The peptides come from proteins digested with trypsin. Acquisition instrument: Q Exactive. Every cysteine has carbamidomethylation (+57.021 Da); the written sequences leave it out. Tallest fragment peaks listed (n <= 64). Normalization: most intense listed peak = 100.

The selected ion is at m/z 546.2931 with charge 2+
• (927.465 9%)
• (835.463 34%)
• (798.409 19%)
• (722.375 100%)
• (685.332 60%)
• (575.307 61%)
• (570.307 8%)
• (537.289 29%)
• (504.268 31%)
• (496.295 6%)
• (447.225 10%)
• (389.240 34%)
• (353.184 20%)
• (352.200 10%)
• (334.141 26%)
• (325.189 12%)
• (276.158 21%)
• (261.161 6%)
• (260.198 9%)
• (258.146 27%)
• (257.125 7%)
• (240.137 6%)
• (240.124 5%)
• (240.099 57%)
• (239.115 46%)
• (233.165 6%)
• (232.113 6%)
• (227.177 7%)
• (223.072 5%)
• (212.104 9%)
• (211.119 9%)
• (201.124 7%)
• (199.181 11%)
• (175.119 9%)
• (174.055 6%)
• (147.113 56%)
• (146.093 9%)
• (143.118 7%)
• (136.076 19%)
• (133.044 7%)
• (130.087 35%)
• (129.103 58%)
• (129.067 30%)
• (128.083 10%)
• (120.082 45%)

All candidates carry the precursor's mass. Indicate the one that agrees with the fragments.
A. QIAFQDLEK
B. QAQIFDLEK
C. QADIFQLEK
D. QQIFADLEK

D, sequence QQIFADLEK. Ion matches (b and y): 4 for A, 4 for B, 3 for C and 8 for D.

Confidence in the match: secure
Fragment ions: 120.082 = immonium F; 129.103 = y1-H2O; 130.087 = y1-NH3; 147.113 = y1; 233.165 = int(IF-CO); 239.115 = b2-H2O; 240.099 = b2-NH3; 257.125 = b2; 258.146 = y2-H2O; 261.161 = int(IF); 276.158 = y2; 334.141 = int(FAD); 352.200 = b3-H2O; 353.184 = b3-NH3; 389.240 = y3; 447.225 = int(IFAD); 504.268 = y4; 537.289 = p-H2O++; 570.307 = b5-H2O; 575.307 = y5; 685.332 = b6-H2O; 722.375 = y6; 798.409 = b7-H2O; 835.463 = y7; 927.465 = b8-H2O